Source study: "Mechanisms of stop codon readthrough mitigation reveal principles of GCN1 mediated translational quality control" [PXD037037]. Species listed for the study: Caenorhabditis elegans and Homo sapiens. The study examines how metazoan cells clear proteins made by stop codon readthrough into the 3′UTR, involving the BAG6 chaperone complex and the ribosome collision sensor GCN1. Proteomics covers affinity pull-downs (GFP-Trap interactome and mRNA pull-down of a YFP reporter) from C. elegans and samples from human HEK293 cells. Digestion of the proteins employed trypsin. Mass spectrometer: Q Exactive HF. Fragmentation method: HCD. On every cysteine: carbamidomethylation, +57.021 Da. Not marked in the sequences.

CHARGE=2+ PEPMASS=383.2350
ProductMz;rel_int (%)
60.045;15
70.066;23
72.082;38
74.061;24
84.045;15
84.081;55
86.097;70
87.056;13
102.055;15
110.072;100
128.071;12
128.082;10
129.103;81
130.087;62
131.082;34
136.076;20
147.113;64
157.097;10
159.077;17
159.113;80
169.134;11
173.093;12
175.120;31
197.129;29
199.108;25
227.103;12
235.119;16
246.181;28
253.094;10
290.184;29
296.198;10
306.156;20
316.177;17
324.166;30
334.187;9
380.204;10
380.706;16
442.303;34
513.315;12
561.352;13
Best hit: SVHPVVK
How sure: 95%
Lower-ranked matches: none
PTMs: none | Elemental formula: C35H60N10O9 | Calculated mass: 764.4545 Da | Error: +1.3 ppm | Explained intensity: 65% | Cleavages seen: 4 of 6 | Taxon: Caenorhabditis elegans | Measured neutral mass: 764.455 Da | Peptide ends: one end was not made by the enzyme
Fragment assignments:
ion	m/z
a(1)	60.045
imm. P	70.066
imm. V	72.082
imm. K-NH3	84.081
imm. H	110.072
y(1)-H2O	129.103
y(1)-NH3	130.087
y(1)	147.113
a(2)	159.113
internal PV-CO	169.134
internal PV	197.129
internal HP	235.119
y(2)	246.181
y(5) 2+	290.184
internal PVV	296.198
b(3)-H2O	306.156
b(3)	324.166
internal VHP	334.187
y(4)	442.303